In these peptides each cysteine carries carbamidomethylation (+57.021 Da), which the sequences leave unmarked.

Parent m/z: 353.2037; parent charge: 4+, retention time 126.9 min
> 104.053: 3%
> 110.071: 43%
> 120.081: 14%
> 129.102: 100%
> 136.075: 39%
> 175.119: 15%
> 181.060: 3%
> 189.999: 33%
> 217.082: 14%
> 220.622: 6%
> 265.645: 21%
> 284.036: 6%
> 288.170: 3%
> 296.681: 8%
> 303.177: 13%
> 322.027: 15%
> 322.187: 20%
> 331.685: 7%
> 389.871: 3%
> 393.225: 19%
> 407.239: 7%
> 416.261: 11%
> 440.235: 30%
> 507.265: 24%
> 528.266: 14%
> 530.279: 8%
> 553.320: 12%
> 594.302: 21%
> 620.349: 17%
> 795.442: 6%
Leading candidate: LLKMEELLHQR
Posterior probability: 99%
Modified residues: none
Molecular formula: C62H108N18O17S
Theoretical neutral mass: 1408.7861 Da
Mass error: -0.3 ppm
Share of listed intensity explained: 27%
Measured neutral mass: 1408.786 Da
Residues the ladder does not order: L1-K3, M4-E5, E6-L7
Fragment assignments: 175.119 -> y1; 303.177 -> y2; 440.235 -> y3; 220.622 -> y3 2+; 553.320 -> y4; 795.442 -> y6; 528.266 -> y8 2+; 104.053 -> immonium M; 110.071 -> immonium H

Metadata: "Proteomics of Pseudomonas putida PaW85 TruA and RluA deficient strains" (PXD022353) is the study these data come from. Material from Pseudomonas putida KT2440 was analysed. Conditions of this sample: strain: PaW85 (KT2440 isogenic); material: whole cells; genotype: wild type; medium: M9 glucose + casamino acids; time: mid-log phase. Proteolytic enzyme: trypsin. Measured on LTQ Orbitrap XL.